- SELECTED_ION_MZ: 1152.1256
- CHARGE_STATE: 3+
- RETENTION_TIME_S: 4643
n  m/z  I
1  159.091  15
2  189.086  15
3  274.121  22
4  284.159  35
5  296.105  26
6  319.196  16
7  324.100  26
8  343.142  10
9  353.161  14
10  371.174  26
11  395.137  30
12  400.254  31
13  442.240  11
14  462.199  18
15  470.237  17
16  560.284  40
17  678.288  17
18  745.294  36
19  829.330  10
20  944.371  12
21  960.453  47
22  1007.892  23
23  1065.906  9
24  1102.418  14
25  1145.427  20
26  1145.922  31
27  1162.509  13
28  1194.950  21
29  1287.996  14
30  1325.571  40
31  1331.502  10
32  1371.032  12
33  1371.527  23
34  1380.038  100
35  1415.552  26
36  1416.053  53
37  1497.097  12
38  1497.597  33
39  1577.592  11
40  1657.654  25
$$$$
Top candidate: TSLC(cam)YAPSWVC(cam)DGANDC(cam)GDYSDERDC(cam)PGVK
Est. probability: 99%
Molecular formula: C141H208N40O54S4; Monoisotopic mass: 3453.3642 Da; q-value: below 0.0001; From protein: Prolow-density lipoprotein receptor-related protein 1 (LRP1, Q07954); Location: 2663-2692; Taxon: Homo sapiens; Neutral mass: 3453.355 Da; Residues whose order the peaks leave open: T1-S2, L3-C4, A14-D16, C17-Y20, S21-D22, E23-D25, P27-K30
Peak labels:
159.091 → imm W
189.086 → b_2
274.121 → LC(cam) internal
284.159 → b_3-H2O
296.105 → C(cam)Y-CO internal
324.100 → C(cam)Y internal
395.137 → C(cam)YA internal
400.254 → y_4
462.199 → b_4
470.237 → PSWV internal
560.284 → y_5
678.288 → b_6-H2O
745.294 → PSWVC(cam)D internal
829.330 → y_14++
960.453 → y_8
1007.892 → y_18++
1145.427 → y_20++
1145.922 → y_20++ isotope
1162.509 → y_10
1194.950 → y_21++
1287.996 → y_22++
1325.571 → b_11
1331.502 → y_23++
1371.032 → y_24-H2O++
1371.527 → y_24-NH3++
1380.038 → y_24++
1415.552 → y_25++
1416.053 → y_25++ isotope
1497.097 → y_26++
1497.597 → b_13
1657.654 → y_14

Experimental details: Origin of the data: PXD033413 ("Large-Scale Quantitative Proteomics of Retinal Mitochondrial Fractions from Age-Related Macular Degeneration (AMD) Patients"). Source organism: Homo sapiens. Conditions of this sample: material: retinal pigment epithelium, organelle-enriched fraction; clinical group: early AMD (Minnesota Grading System stage 2). Digestion protease: trypsin. The spectra were recorded on Orbitrap Fusion Lumos.